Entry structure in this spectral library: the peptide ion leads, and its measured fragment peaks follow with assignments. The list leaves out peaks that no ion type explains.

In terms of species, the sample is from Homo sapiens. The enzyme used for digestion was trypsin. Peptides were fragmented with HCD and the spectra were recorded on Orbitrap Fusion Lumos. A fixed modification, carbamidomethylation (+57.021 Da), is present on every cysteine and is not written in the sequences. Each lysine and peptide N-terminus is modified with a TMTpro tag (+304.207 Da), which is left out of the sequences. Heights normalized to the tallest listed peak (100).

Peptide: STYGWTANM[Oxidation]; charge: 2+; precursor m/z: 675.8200
159.092 32 <W immonium>
166.053 48 <y1>
263.070 48 <y2-NH3>
280.096 64 <y2>
334.107 15 <y3-NH3>
351.133 9 <y3>
392.247 16 <b1>
493.294 25 <b2>
628.363 10 <a3>
656.357 38 <b3>
713.379 100 <b4>
871.461 51 <a5>
899.457 51 <b5>
972.511 8 <a6>
982.494 20 <b6-H2O>
1000.505 34 <b6>
1053.530 9 <b7-H2O>
1071.543 9 <b7>
ID confidence: 99%

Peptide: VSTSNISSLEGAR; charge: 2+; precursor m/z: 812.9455
158.092 6 <y1-NH3>
175.119 26 <y1>
286.151 9 <y3-NH3>
303.177 52 <y3>
305.214 18 <tag ion>
376.288 26 <a1>
404.283 55 <b1>
415.194 4 <y4-NH3>
432.220 5 <y4>
491.315 13 <b2>
545.304 6 <y5>
592.363 7 <b3>
632.336 6 <y6>
679.395 8 <b4>
719.368 13 <y7>
793.438 28 <b5>
803.940 34 <p-H2O^2+>
832.452 10 <y8>
906.521 18 <b6>
929.469 5 <y9-NH3>
946.495 9 <y9>
993.553 10 <b7>
1033.527 17 <y10>
1062.575 10 <b8-H2O>
1080.586 8 <b8>
1134.574 20 <y11>
1175.658 6 <b9-H2O>
1193.674 4 <b9>
1203.596 5 <y12-H2O>
1221.606 100 <y12>
1322.712 16 <b10>
1379.730 5 <b11>
ID confidence: 99%